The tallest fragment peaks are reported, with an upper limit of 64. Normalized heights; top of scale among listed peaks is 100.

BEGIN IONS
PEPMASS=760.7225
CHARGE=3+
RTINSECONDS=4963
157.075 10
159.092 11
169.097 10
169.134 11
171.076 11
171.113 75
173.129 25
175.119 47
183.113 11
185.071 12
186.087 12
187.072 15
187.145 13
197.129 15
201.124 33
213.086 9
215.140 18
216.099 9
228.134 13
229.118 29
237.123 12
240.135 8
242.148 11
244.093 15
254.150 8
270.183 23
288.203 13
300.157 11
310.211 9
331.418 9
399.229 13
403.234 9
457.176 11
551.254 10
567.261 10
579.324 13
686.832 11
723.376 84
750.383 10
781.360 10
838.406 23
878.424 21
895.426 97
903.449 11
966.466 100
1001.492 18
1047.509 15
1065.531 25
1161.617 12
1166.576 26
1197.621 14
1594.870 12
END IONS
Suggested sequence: AVVEGGSSGSGLLTVAGDGSYQLR (firm)
Modifications: none; Chemical formula: C96H158N28O36; Calculated mass: 2279.1394 Da; Mass error: +2.8 ppm; Matched intensity: 74%; Bonds covered: 13 of 23; Observed mass: 2279.146 Da; Stretches of unproven order: A1-V2, G5-L12, G19-S20, Y21-Q22
Fragment annotation:
- 175.119: y1
- 288.203: y2
- 579.324: y4
- 723.376: y6
- 838.406: y7
- 895.426: y8
- 966.466: y9
- 1065.531: y10
- 1166.576: y11
- 171.113: b2
- 270.183: b3
- 399.229: b4
- 1001.492: b12
- 1047.509: y10-H2O
- 1197.621: b14-H2O
- 173.129: int TV-CO
- 183.113: int TV-H2O
- 187.072: int EG
- 187.145: int LT-CO
- 197.129: int LT-H2O
- 201.124: int TV
- 215.140: int LT
- 228.134: int VAG
- 229.118: int VE
- 242.148: int QL
- 244.093: int EGG

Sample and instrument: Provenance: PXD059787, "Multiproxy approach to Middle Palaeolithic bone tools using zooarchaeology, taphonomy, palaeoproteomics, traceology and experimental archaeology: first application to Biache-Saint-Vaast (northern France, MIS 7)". Protease: trypsin. The fragments were produced by HCD.